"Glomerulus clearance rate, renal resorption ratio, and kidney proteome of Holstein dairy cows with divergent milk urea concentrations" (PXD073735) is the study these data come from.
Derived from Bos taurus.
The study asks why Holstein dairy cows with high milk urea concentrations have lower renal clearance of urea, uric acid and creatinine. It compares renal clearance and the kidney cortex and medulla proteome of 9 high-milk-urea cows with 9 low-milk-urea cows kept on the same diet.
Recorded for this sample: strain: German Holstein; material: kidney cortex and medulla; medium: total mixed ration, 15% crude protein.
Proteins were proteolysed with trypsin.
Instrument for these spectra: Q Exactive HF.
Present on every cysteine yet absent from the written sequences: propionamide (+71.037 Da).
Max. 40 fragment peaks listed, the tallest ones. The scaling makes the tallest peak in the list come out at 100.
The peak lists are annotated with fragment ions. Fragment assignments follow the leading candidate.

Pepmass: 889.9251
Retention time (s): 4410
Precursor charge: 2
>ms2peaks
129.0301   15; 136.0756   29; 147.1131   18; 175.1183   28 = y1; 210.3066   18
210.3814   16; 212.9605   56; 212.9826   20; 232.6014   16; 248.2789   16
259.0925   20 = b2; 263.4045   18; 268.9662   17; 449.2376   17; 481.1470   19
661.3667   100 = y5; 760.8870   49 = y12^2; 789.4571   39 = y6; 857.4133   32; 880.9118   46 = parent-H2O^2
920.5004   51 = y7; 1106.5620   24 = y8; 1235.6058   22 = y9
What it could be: {"EELGDEWMKPELFR": 0.99}
Monoisotopic mass: 1777.8345 Da
Share of listed intensity explained: 55%
Bond coverage: 7 of 13
Source protein: Deoxyribose-phosphate aldolase (DERA, Q3T0V9)
Location: 274-287
Taxon: Bos taurus
Observed mass: 1777.836 Da
Order not fixed by the main ion series: L3-D5, P10-F13